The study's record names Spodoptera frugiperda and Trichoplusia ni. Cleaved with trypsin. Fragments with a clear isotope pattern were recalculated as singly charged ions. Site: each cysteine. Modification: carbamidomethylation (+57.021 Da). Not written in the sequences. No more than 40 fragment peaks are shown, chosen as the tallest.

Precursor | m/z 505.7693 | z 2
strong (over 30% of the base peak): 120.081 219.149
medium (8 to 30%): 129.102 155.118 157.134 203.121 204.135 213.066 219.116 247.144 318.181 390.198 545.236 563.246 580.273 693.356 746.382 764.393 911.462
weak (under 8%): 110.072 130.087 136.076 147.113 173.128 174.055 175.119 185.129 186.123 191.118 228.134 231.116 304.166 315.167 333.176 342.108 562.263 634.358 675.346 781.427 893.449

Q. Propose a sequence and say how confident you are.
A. VFALW[Trp->Kynurenin]GEGK
Confidence: 0.90
Runners-up: none in contention

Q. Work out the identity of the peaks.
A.
imm(F): 120.081
y1-H2O: 129.102
y1-NH3: 130.087
y1: 147.113
internal-AL-CO: 157.134
internal-AL: 185.129
y2-H2O: 186.123
y2: 204.135
a2: 219.149
b2: 247.144
internal-LW[Trp->Kynurenin]: 304.166
y3-H2O: 315.167
b3: 318.181
y3: 333.176
y4: 390.198
y5-H2O: 562.263
y5-NH3: 563.246
y5: 580.273
y6-H2O: 675.346
y6: 693.356
y7-H2O: 746.382
y7: 764.393
y8-H2O: 893.449
y8: 911.462

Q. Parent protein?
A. Synaptic vesicle membrane protein VAT-1 homolog-like isoform X1 (LOC118265748, A0A9R0EHE4, Spodoptera frugiperda), residues 347 to 355; number of other genes with the same peptide: 1.